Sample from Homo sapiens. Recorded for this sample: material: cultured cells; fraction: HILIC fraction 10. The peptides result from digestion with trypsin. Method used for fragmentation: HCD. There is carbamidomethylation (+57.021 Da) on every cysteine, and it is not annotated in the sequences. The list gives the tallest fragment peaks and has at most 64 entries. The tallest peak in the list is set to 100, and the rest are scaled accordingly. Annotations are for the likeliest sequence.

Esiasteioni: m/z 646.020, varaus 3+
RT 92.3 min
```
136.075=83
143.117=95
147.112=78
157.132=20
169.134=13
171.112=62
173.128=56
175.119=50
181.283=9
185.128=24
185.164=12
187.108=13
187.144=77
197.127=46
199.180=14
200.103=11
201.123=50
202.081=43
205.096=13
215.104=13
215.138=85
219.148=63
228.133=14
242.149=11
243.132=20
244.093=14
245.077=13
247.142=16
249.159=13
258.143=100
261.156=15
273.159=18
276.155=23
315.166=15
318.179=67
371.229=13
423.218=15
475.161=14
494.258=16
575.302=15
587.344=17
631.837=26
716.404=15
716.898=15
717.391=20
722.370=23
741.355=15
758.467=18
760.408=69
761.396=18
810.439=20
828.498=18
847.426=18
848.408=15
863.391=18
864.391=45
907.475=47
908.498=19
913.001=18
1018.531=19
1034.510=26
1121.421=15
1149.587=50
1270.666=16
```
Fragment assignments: 147.112 y1 +K, 276.155 y2 +E, 423.218 y3 +F, 494.258 y4 +A, 722.370 y6 +VE, 907.475 y8 +GK, 1149.587 y10 +NQ, 575.302 y10 2+, 631.837 y11 2+ +I, 716.898 y13 2+ +GL, 760.408 y14 2+ +S, 171.112 b2 +LG, 318.179 b3 +F, 258.143 y2-H2O, 143.117 a2, 371.229 internal SGLI
Matches:
1. LGFVSGLINQGKVEAFEK	99%
PTMs: none; Elemental formula: C89H142N22O26; Matched intensity: 37%; Protein match: V-type proton ATPase 116 kDa subunit a 2 (ATP6V0A2, Q9Y487); Species: Homo sapiens; Neutral mass: 1935.038 Da; Residues whose order the peaks leave open: L1-G2, G6-L7, N9-Q10, G11-K12, V13-E14